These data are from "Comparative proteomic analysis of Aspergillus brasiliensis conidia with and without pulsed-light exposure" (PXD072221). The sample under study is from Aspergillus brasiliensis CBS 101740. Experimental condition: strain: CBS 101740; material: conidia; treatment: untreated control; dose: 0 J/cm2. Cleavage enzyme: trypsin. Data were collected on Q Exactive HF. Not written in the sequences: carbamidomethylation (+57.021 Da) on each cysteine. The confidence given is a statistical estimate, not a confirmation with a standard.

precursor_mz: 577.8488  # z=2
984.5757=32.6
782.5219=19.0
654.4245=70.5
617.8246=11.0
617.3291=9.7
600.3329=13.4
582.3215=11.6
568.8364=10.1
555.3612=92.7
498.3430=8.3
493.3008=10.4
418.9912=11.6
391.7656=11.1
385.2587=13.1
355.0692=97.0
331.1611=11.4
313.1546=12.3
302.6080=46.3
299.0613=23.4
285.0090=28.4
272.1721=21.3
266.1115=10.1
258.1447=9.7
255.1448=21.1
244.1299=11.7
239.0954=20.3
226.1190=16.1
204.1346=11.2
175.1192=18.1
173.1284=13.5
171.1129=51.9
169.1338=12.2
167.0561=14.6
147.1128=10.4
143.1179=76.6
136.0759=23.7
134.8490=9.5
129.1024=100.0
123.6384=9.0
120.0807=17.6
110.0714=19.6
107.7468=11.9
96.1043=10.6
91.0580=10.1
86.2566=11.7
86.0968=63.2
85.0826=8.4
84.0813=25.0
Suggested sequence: GLSDKVGLLPR
Confidence in the match: firm, 99%
Mods: none | Organism: Aspergillus brasiliensis | Precursor neutral mass: 1153.683 Da | Residues whose order the peaks leave open: G1-L2
Fragment annotation:
mz,ion
555.3612,y5
143.1179,a2
654.4245,y6
86.0968,imm L/I
171.1129,b2
984.5757,y9
84.0813,imm K-17
272.1721,y2
255.1448,y2-17
782.5219,y7
175.1192,y1
600.3329,b6
385.2587,y3
244.1299,internal DK
582.3215,b6-18
331.1611,internal SDK
391.7656,y7^2
568.8364,p-18^2
258.1447,b3
498.3430,y4